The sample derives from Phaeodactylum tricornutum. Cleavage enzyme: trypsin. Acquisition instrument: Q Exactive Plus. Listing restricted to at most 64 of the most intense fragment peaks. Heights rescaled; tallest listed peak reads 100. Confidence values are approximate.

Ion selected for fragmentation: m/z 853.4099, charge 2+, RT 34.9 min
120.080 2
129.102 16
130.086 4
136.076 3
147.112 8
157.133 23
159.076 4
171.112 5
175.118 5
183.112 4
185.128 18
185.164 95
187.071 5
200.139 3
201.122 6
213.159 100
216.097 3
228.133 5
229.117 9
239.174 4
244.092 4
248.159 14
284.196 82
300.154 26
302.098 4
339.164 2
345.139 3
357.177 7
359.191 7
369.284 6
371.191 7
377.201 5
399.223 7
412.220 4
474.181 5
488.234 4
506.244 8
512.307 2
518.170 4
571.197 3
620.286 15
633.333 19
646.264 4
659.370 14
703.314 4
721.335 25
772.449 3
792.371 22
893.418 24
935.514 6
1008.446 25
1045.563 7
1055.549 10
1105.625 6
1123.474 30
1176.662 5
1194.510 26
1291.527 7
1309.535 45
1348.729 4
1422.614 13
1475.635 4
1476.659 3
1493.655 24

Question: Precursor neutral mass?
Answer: First m/z − 1.00728, then × 2: 1704.805 Da.

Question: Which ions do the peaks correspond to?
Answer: y1-H2O 129.102 | y1-NH3 130.086 | y1 147.112 | int(AL-CO) 157.133 | int(DA-CO) 159.076 | int(VA) 171.112 | int(AL) 185.128 | a2 185.164 | int(DA) 187.071 | int(LD-CO) 201.122 | b2 213.159 | int(TN) 216.097 | int(LD) 229.117 | int(NE) 244.092 | y2 248.159 | b3 284.196 | int(ALD) 300.154 | int(DAD) 302.098 | int(TNE) 345.139 | y3-H2O 359.191 | int(ALDA) 371.191 | y3 377.201 | int(VALD) 399.223 | int(TNEE) 474.181 | y4-H2O 488.234 | y4 506.244 | b5 512.307 | y5 620.286 | y12-H2O++ 646.264 | y6 721.335 | y7 792.371 | y8 893.418 | y9 1008.446 | y10 1123.474 | y11 1194.510 | y12-H2O 1291.527 | y12 1309.535 | y13 1422.614 | y14-H2O 1475.635 | y14 1493.655

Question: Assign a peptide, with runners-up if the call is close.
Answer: LVALDADDTATNEETK
How sure: 99%